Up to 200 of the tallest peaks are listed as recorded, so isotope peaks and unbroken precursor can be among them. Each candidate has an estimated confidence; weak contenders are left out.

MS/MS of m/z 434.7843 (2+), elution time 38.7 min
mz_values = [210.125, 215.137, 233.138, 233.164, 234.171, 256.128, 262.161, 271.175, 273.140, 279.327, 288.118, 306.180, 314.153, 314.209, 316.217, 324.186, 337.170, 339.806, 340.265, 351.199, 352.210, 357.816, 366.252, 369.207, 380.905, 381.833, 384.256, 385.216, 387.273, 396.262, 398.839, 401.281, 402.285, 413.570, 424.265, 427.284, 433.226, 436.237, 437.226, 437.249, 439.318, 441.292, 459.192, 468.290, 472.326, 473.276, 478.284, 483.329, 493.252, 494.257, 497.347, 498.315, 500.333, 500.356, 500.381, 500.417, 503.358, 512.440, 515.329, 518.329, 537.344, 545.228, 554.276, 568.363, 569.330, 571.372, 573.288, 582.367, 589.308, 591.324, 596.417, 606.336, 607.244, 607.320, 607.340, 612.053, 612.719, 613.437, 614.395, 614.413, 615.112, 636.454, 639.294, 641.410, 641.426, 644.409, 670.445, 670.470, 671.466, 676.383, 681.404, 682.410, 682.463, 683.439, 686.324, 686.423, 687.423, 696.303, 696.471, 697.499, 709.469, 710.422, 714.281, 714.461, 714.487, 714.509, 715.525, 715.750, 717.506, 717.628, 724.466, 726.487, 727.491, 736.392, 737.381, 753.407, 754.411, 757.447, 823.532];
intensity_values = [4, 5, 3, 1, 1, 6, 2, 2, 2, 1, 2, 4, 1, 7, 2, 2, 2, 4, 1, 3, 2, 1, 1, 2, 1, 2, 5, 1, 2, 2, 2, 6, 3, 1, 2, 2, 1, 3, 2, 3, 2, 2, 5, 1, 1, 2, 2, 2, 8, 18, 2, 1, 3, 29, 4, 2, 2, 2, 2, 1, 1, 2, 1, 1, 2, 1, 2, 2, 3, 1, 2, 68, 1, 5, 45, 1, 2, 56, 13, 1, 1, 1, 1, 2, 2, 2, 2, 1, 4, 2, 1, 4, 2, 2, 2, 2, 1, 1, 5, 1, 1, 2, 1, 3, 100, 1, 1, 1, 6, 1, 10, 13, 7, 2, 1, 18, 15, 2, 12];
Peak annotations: y3 +LLR = 401.28; y4 +V = 500.36; y5 +L = 613.44; y6 +T = 714.49; b2 +(+57.02)-PT = 256.13; b3 +L = 369.21; y2-NH3 = 271.18; y3-NH3 = 384.26; y4-NH3 = 483.33; y5-NH3 = 596.42; y6-H2O = 696.47; b3-H2O = 351.20; y3+i = 402.29
Candidates: {"(+57.02)-PTLVLLR": "75%"}
Observed mass: 867.554 Da

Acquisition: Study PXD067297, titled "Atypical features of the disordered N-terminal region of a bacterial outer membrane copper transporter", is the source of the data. The origin of the sample is Caulobacter vibrioides NA1000. Digestion protease: trypsin. The instrument was timsTOF Pro.